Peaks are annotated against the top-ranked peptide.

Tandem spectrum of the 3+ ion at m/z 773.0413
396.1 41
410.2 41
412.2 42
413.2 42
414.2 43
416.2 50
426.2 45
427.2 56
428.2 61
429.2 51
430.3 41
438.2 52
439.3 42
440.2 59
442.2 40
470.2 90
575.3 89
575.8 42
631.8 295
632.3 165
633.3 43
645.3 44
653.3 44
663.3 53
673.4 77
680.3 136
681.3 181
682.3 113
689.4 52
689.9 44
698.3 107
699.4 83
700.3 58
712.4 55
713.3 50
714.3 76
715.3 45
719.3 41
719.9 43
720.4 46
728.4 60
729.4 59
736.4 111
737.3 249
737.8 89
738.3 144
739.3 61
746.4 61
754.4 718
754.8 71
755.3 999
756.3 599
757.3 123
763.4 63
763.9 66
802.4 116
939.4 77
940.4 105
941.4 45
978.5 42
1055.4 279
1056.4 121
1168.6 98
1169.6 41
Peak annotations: 413.2: b7 2+ | 470.2: y8 2+ | 575.3: y10 2+ | 631.8: y11 2+ | 673.4: y6 | 680.3: y12-H2O 2+ | 802.4: y7 | 939.4: y8 | 940.4: b8 | 941.4: b8 iso1 | 1055.4: b9 | 1056.4: b9 iso1 | 1168.6: b10 | 1169.6: b10 iso1
Proposed sequence: AYTGREFDDLPLHEQAEAVR (high, 90%)
Modified residues: none | Calculated mass: 2316.1135 Da | Error: -4.9 ppm | Share of listed intensity explained: 22% | Bond coverage: 7 of 19 | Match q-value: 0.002

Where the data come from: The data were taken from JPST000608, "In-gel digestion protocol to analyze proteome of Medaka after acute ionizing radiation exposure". Digestion enzyme: trypsin. The fragment scans are low resolution (about ±0.5 m/z).